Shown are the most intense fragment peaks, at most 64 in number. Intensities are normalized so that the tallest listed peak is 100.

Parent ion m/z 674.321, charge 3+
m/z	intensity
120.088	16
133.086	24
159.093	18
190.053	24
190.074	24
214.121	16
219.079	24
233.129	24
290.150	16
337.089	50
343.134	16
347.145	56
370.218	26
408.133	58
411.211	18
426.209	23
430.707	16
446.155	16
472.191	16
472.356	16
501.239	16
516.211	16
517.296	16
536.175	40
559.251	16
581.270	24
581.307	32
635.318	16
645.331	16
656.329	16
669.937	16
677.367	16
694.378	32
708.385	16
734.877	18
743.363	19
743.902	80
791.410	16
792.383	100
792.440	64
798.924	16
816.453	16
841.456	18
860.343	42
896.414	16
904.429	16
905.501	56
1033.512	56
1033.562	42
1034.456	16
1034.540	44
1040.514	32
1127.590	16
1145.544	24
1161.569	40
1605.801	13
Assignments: 290.15 [y2 +DR], 645.33 [y5 +QQV], 792.38 [y6 +F], 905.50 [y7 +I], 1033.56 [y8 +Q], 1161.57 [y9 +Q], 581.31 [y9++], 190.05 [b1 +[Acetyl]-M[Oxidation]], 337.09 [b2 +M[Oxidation]], 408.13 [b3 +A], 536.18 [b4 +Q], 860.34 [b7 +PNI], 734.88 [y12-NH3++], 798.92 [y13-NH3++], 472.19 [b4-CH4SO], 694.38 [internal-PNIQQI]
Leading candidate: [Acetyl]-M[Oxidation]M[Oxidation]AQPNIQQIFQQVDR
P(correct): 99%
Alternative assignments: none found
Modified residues: acetylation on the N-terminus, oxidation on M1 and oxidation on M2 | Share of listed intensity explained: 39% | Bonds covered: 10 of 15 | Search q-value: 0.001 | Protein match: EF-hand domain-containing protein (T265_07350, A0A074ZCX3) | Species: Opisthorchis viverrini | Observed mass: 2019.941 Da | Order not shown by the fragments: P5-I7, Q12-V14, D15-R16

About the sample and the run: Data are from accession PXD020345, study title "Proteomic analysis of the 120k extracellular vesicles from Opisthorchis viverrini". The specimen is from Opisthorchis viverrini. The sample: material: 120k extracellular vesicles from adult worm excretory/secretory products; medium: RPMI 1640 with 1% glucose; extract: intravesicular cargo proteins (sonication release); fraction: gel slice 5. Digestion protease: trypsin. Measured on TripleTOF 6600.